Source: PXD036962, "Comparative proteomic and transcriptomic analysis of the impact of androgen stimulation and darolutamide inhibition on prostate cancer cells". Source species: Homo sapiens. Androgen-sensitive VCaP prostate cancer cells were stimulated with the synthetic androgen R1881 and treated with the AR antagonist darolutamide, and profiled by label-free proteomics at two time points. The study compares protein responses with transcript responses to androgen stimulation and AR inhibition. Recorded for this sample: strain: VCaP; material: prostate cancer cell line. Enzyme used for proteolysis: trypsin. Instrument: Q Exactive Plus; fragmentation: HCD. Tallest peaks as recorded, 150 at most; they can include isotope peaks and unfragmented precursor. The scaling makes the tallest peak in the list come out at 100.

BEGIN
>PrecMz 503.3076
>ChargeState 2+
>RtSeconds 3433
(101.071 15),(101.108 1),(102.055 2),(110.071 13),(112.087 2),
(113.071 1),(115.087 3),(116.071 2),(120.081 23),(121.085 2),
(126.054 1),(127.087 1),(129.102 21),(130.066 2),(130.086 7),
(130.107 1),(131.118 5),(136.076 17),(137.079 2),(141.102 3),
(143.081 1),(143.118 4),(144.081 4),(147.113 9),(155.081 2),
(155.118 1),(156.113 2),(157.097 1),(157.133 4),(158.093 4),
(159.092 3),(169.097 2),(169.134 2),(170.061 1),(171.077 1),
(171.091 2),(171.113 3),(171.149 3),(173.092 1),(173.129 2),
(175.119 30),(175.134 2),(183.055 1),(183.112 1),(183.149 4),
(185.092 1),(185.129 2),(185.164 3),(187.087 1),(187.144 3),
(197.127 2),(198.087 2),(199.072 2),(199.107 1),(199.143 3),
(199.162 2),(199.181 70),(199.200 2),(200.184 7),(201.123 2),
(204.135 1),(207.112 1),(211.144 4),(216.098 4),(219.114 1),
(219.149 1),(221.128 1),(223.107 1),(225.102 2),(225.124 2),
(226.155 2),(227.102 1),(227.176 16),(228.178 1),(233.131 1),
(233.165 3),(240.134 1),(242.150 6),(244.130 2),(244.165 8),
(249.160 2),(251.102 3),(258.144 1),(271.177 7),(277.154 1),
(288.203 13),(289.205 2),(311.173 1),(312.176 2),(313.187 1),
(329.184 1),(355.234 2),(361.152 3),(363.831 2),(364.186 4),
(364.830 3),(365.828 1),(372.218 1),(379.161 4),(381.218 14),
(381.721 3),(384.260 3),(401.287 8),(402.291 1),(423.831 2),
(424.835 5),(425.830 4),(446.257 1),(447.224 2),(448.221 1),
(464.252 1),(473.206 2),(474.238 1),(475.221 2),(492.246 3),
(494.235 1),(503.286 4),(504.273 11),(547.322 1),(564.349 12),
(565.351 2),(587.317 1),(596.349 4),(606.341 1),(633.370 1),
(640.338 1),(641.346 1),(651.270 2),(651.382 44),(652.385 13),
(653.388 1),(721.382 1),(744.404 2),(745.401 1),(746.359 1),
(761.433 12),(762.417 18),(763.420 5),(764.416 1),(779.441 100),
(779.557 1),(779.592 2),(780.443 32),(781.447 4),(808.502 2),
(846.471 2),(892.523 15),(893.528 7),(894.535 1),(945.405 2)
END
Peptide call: IIQSYILR
How sure: high, 99%
PTMs: none; Elemental formula: C47H80N12O12; Monoisotopic mass: 1004.6019 Da; Error: -1.2 ppm; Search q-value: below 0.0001; Protein match: Coiled-coil domain-containing protein 186 (CCDC186, Q7Z3E2); Residues: 799-806; Species: Homo sapiens; Observed mass: 1004.601 Da; Order taken from the database: none
Fragment annotation: 101.071 Q immonium | 112.087 R-NH3 immonium | 136.076 Y immonium | 137.079 Y immonium 13C | 158.093 y1-NH3+ | 175.119 y1+ | 198.087 internal-QS-H2O | 199.181 a2+ | 200.184 a2+ 13C | 216.098 internal-QS | 223.107 internal-SY-CO | 227.176 b2+ | 228.178 b2+ 13C | 242.150 internal-IQ | 249.160 internal-YI-CO | 251.102 internal-SY | 271.177 y2-NH3+ | 277.154 internal-YI | 288.203 y2+ | 289.205 y2+ 13C | 311.173 internal-IQS-H2O | 329.184 internal-IQS | 355.234 b3+ | 361.152 internal-QSY-H2O | 364.186 internal-SYI | 379.161 internal-QSY | 381.218 y6-H2O++ | 381.721 y6-H2O++ 13C | 384.260 y3-NH3+ | 401.287 y3+ | 402.291 y3+ 13C | 492.246 internal-IQSY | 547.322 y4-NH3+ | 564.349 y4+ | 565.351 y4+ 13C | 587.317 b5-H2O+ | 633.370 y5-H2O+ | 651.382 y5+ | 652.385 y5+ 13C | 653.388 y5+ 13C2 | 761.433 y6-H2O+ | 762.417 y6-NH3+ | 763.420 y6-NH3+ 13C | 779.441 y6+ | 780.443 y6+ 13C | 781.447 y6+ 13C2 | 892.523 y7+ | 893.528 y7+ 13C | 894.535 y7+ 13C2